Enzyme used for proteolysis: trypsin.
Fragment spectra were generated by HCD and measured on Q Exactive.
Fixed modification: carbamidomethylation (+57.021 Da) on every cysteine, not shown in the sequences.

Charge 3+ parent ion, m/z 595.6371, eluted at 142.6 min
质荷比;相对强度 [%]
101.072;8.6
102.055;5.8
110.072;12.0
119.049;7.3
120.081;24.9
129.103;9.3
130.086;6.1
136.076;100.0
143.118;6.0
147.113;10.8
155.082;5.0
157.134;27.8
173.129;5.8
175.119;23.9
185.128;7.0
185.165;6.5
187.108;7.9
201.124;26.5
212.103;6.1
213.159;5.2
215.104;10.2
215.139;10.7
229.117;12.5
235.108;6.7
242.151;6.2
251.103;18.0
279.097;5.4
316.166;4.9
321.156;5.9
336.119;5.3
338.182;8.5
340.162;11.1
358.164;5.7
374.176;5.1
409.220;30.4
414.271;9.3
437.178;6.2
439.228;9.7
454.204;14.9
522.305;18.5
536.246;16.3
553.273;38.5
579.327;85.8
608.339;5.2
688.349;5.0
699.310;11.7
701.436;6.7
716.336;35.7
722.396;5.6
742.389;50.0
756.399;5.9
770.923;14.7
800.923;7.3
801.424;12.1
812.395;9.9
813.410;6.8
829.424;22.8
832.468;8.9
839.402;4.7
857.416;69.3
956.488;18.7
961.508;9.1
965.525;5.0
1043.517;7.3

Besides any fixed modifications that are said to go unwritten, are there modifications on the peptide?
No modification to report.

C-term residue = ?
Arginine, symbol R.

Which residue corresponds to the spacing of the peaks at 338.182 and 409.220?
Here the gap is 71.038, a match for alanine (A) with its residue mass of 71.037.

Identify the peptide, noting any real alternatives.
NPNQVYLVDYGLAYR
ID confidence: 99%

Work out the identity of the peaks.
175.119 y1 +R | 338.182 y2 +Y | 409.220 y3 +A | 522.305 y4 +L | 579.327 y5 +G | 742.389 y6 +Y | 857.416 y7 +D | 956.488 y8 +V | 212.103 b2 +NP | 454.204 b4 +NQ | 553.273 b5 +V | 716.336 b6 +Y | 829.424 b7 +L | 1043.517 b9 +VD | 321.156 y2-NH3 | 839.402 y7-H2O | 437.178 b4-NH3 | 536.246 b5-NH3 | 699.310 b6-NH3 | 812.395 b7-NH3 | 801.424 a7 | 157.134 internal LA-CO | 185.128 internal LA | 185.165 internal LV-CO | 187.108 internal VD-CO | 213.159 internal LV | 215.104 internal VD | 235.108 internal AY | 242.151 internal GLA | 251.103 internal DY-CO | 279.097 internal DY | 336.119 internal DYG | 340.162 internal PNQ | 439.228 internal PNQV | 101.072 immonium Q | 136.076 immonium Y

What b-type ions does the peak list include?
b2, b4, b5, b6, b7 and b9.

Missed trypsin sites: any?
Zero missed sites.

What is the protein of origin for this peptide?
Serine/threonine-protein kinase VRK1 (VRK1, A0A8V0YTL9, Gallus gallus), residues 226 to 240 (shared; other genes: 1).

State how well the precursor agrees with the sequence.
m/z (calc) = 595.6371; error = +0.1 ppm.